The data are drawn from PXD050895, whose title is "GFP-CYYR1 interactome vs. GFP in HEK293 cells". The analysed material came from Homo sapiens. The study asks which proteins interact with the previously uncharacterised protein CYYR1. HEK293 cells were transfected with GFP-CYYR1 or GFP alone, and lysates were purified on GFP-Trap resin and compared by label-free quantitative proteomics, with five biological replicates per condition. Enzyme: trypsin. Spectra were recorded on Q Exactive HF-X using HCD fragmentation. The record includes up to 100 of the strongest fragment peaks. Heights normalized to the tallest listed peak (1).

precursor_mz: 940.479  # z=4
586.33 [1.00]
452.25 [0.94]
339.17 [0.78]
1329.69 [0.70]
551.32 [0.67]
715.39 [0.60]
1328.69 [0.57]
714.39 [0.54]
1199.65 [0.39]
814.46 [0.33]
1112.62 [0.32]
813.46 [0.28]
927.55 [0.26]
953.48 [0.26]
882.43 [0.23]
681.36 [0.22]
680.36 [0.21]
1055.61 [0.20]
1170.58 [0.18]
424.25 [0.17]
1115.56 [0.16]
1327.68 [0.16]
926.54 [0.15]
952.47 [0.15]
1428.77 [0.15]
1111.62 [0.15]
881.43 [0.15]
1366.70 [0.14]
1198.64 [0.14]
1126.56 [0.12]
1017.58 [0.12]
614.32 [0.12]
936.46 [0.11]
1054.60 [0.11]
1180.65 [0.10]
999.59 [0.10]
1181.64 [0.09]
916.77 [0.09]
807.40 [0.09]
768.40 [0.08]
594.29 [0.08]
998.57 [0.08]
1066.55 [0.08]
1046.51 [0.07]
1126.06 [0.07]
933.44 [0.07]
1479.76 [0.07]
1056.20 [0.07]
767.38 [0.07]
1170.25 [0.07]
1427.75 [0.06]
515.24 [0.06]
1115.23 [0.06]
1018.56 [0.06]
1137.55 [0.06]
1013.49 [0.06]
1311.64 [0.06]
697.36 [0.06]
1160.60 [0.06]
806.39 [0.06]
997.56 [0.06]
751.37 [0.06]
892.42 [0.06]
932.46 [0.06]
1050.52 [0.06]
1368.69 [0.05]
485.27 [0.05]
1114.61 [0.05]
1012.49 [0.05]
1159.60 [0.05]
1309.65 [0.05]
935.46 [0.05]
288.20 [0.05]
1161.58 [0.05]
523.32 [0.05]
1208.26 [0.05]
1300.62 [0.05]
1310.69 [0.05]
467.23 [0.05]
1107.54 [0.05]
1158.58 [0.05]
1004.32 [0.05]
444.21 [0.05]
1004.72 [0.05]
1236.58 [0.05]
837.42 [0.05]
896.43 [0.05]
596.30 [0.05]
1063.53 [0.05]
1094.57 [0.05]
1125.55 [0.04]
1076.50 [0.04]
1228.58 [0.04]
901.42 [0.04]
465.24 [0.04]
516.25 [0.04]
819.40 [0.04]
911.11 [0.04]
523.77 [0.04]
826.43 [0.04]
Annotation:
y9+: 1017.58
y10+: 1180.65
y12+: 1366.70
y19++: 1115.56
y21++: 1236.58
y30+++: 1170.25
b4+: 465.24
b5+: 594.29
b7+: 819.40
b8+: 933.44
b8++: 467.23
b9+: 1046.51
b9++: 523.77
b10+: 1159.60
b18++: 1076.50
b10+ isotope: 1160.60
y30+++ isotope: 1170.58
Best hit: HLVDEPQNLIKQNCDQFEKLGEYGFQNALIVR
How sure: 90%
Mods: none
Molecular formula: C167H260N46O51S
Explained intensity: 9%
Bond coverage: 13 of 31
Protein's organism: Bos taurus
Neutral mass: 3757.887 Da